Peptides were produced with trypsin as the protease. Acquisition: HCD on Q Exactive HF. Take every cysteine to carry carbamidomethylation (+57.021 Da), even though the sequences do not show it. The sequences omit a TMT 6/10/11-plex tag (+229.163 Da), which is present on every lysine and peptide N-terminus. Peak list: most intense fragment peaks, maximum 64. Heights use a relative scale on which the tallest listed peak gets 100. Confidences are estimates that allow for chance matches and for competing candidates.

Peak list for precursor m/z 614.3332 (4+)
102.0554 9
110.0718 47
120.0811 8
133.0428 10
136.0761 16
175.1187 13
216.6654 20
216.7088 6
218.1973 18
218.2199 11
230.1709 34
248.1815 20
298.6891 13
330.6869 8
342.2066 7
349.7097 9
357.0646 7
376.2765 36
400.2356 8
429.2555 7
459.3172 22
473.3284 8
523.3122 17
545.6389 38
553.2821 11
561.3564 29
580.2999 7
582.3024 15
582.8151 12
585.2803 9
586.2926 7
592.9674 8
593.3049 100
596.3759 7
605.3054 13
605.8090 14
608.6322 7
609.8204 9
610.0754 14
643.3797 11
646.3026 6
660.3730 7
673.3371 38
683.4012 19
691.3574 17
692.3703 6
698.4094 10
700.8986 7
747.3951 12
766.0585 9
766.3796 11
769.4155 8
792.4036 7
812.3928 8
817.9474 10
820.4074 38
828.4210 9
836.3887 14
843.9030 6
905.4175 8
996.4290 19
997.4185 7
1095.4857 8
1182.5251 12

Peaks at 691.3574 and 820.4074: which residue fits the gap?
A difference of 129.0500 is observed; it matches glutamate (E), residue mass 129.0426.

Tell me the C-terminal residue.
Residue: lysine (K).

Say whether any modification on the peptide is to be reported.
No reportable modification.

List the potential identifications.
FNAEEPHDKETHGQK
Assignment confidence: 99%

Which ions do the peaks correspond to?
- 102.0554: imm(E)
- 110.0718: imm(H)
- 120.0811: imm(F)
- 230.1709: intact tag
- 349.7097: y4 2+
- 376.2765: y1
- 400.2356: y5 2+
- 429.2555: y7 3+
- 545.6389: y10 3+
- 561.3564: y3
- 585.2803: b8 2+
- 586.2926: b11 3+
- 609.8204: precursor-H2O 4+
- 610.0754: precursor-NH3 4+
- 643.3797: y7 2+
- 691.3574: b4
- 698.4094: y4
- 700.8986: y8 2+
- 769.4155: y9 2+
- 792.4036: a5
- 817.9474: y10 2+
- 820.4074: b5
- 828.4210: b10 2+